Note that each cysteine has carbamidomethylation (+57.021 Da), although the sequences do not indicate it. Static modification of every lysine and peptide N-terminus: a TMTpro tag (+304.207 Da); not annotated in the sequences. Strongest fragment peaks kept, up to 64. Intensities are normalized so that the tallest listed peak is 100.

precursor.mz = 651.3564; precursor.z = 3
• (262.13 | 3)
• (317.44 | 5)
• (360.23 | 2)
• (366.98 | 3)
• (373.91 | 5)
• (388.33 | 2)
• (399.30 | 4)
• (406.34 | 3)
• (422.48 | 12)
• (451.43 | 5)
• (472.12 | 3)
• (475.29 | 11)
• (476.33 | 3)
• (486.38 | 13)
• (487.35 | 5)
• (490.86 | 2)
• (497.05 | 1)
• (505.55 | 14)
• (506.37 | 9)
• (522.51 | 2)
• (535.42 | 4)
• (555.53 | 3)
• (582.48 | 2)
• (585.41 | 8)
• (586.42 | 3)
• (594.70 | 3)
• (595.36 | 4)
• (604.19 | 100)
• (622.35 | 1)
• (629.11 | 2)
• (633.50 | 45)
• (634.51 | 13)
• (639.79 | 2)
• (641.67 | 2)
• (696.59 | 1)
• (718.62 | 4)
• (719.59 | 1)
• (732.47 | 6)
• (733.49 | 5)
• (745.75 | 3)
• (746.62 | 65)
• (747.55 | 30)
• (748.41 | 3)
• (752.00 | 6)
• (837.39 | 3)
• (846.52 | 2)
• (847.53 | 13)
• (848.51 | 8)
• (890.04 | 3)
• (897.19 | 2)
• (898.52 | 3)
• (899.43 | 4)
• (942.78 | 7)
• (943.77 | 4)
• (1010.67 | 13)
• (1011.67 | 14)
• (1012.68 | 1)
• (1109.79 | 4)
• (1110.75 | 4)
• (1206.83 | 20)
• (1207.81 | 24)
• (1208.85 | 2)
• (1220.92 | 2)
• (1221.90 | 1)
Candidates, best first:
1. TVQIPVYDFVSHSR | near certain
Modified residues: only the fixed ones; Molecular formula: C83[13C]7H139N21[15N]2O25; Precursor error: -0.7 ppm; Backbone bonds with an ion: 11 of 13; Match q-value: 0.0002; Protein match: Uridine-cytidine kinase 2 (UCK2, Q9BZX2); Species: Homo sapiens; Precursor neutral mass: 1951.047 Da; Order not fixed by the main ion series: H12-R14
Ions assigned:
m/z 366.98: y6++
m/z 399.30: y3+
m/z 406.34: b1+
m/z 422.48: b5++
m/z 486.38: y4+
m/z 505.55: b2+
m/z 555.53: y9++
m/z 585.41: y5+
m/z 586.42: y5+ isotope
m/z 604.19: y10++
m/z 633.50: b3+
m/z 634.51: b3+ isotope
m/z 718.62: a4+
m/z 732.47: y6+
m/z 746.62: b4+
m/z 747.55: b4+ isotope
m/z 847.53: y7+
m/z 848.51: y7+ isotope
m/z 942.78: b6+
m/z 943.77: b6+ isotope
m/z 1010.67: y8+
m/z 1109.79: y9+
m/z 1206.83: y10+
m/z 1220.92: b8+
m/z 1221.90: b8+ isotope

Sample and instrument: This sample is of Homo sapiens origin. Sample conditions: strain: HEK293T; material: cell lysate, soluble fraction after heating; treatment: thermal gradient 42-62 °C (PISA). Proteins were proteolysed with trypsin. The measurements used Orbitrap Eclipse as the mass spectrometer and CID for fragmentation. Fragment masses are of low resolution, good to about 0.5 m/z.